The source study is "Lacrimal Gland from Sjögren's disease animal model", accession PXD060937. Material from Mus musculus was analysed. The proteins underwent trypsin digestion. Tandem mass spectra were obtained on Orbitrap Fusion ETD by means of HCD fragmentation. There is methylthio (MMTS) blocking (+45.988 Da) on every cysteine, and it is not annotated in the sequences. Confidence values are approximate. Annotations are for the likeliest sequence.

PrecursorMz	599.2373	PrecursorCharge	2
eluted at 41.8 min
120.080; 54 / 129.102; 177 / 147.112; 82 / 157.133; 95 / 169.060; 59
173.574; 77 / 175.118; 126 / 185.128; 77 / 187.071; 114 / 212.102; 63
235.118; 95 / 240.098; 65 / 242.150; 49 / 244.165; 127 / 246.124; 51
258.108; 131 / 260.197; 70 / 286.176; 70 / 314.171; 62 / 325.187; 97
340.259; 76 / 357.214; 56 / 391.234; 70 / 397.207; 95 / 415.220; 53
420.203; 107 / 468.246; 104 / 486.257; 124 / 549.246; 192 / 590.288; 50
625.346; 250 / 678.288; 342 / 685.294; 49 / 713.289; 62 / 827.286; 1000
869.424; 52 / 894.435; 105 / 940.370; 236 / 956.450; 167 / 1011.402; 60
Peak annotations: 827.286 (y6); 678.288 (y5); 940.370 (y7); 549.246 (y4); 258.108 (b3); 175.118 (y1); 187.071 (b2); 420.203 (y3); 157.133 (internal AL-CO); 185.128 (internal AL); 240.098 (b3-H2O); 1011.402 (y8); 169.060 (b2-H2O); 242.150 (internal GAL)
Candidate: EGALCEENMR
Certainty: 0.99
PTMs: only the fixed ones | Formula: C45H76N14O18S3 | Monoisotopic mass: 1196.4624 Da | Error: -2.0 ppm | Share of listed intensity explained: 53% | Protein match: Elongation factor 2 (Eef2, P58252) | Location: 689-698 | Protein's organism: Mus musculus | Observed mass: 1196.460 Da